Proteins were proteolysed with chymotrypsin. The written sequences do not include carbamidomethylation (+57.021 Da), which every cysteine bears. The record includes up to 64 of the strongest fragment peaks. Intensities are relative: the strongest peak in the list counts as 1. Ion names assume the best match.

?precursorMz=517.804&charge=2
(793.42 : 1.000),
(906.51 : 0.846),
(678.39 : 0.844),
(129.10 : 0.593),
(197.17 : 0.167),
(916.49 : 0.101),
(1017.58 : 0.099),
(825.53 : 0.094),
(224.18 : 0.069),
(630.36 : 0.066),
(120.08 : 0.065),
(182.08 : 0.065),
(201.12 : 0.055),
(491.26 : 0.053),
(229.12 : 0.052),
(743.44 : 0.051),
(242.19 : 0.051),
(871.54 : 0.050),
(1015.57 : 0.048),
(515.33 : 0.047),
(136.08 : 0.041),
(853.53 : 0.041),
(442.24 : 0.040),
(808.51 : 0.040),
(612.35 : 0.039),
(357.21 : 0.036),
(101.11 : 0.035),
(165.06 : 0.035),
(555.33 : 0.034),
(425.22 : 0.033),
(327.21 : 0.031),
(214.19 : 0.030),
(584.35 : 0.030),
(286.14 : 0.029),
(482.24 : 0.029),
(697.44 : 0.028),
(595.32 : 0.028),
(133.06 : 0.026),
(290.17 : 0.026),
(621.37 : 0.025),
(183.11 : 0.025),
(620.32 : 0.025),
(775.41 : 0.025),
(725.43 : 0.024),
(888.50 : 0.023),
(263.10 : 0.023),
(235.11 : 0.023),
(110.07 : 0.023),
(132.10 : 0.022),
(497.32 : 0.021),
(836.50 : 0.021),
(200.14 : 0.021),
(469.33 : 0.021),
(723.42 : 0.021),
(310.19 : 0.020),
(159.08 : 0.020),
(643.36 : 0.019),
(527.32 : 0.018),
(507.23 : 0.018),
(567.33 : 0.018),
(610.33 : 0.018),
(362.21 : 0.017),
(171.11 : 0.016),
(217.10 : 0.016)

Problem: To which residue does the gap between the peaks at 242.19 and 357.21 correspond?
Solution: Difference 115.02, in line with aspartate (D) (residue mass 115.03).

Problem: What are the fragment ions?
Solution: 182.08 -> y1 +Y, 621.37 -> y5, 678.39 -> y6 +G, 793.42 -> y7 +D, 906.51 -> y8 +L, 242.19 -> b2 +KL, 357.21 -> b3 +D, 527.32 -> b5 +GI, 853.53 -> b8 +RGL, 491.26 -> y4-NH3, 775.41 -> y7-H2O, 888.50 -> y8-H2O, 224.18 -> b2-H2O, 723.42 -> b7-NH3, 362.21 -> b7-NH3++, 836.50 -> b8-NH3, 101.11 -> a1, 214.19 -> a2, 825.53 -> a8, 171.11 -> internal-GI, 201.12 -> internal-LD-CO, 229.12 -> internal-LD, 286.14 -> internal-LDG, 327.21 -> internal-GIR, 442.24 -> internal-DGIR, 136.08 -> immonium Y

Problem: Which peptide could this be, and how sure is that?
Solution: KLDGIRGLY
Certainty: secure

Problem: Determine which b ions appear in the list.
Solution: b2, b3, b5 and b8.

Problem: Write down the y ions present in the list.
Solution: y1, y5, y6, y7 and y8.

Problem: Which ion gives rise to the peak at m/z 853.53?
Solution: mz=853.53; ion=b8; description=the first 8 residues (KLDGIRGL), charge 1+